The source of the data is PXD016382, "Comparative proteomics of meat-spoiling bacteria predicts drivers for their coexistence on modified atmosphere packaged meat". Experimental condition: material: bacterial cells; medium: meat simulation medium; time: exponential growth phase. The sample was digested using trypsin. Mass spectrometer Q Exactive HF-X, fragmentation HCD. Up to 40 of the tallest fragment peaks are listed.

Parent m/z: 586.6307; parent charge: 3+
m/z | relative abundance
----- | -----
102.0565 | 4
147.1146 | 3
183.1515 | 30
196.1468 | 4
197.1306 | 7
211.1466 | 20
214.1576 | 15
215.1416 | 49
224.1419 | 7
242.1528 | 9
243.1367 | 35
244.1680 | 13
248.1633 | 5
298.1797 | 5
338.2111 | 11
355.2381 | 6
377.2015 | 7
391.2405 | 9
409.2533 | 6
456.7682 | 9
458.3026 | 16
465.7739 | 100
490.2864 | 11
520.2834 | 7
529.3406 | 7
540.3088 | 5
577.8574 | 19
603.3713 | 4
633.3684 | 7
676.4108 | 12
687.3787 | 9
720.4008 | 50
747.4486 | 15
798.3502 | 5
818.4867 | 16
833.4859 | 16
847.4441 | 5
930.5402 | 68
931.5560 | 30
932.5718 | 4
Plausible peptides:
* APAHEEYIDEILAMR	fairly high, 90%
Matched intensity: 5%
Bonds covered: 5 of 14
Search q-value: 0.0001
Peak annotations:
102.06: immonium E
377.20: y3
490.29: y4
603.37: y5
798.35: b7
847.44: y7
Probable co-eluting peptide: IEPLSIEFPK/2 at m/z 586.84, with y1 147.11, b2 243.14, y2 244.17, y3 391.24, y4 520.28, b5 540.31, y5 633.37, y6 720.40, y7 833.49, y8 930.54